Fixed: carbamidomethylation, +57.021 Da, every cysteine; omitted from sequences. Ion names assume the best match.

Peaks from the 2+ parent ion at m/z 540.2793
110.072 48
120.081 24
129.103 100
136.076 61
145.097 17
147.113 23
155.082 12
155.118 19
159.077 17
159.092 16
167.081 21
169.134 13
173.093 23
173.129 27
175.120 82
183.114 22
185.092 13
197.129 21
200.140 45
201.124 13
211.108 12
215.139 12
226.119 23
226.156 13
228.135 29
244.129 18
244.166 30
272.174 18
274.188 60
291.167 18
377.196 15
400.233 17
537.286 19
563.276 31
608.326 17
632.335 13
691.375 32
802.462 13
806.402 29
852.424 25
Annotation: 175.120 is y1 +R, 274.188 is y2 +V, 632.335 is y6, 852.424 is y8 +GY, 228.135 is b2 +NL, 211.108 is b2-NH3, 200.140 is a2, 226.119 is int ATA-H2O, 244.129 is int ATA, 136.076 is imm. Y
Peptide candidates:
* NLGYATADVR [90%]
Elemental formula: C46H74N14O16 | Mass error: +3.1 ppm | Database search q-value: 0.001

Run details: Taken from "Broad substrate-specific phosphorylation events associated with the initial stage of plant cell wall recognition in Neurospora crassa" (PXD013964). The sample originates from Neurospora crassa. The sample: strain: FGSC 2489; genotype: wild type; medium: Vogel's salts, pre-grown on 2% sucrose; treatment: D-xylose; dose: 2 mM; time: 2 minute. For digestion, trypsin was used. Source instrument: Q Exactive.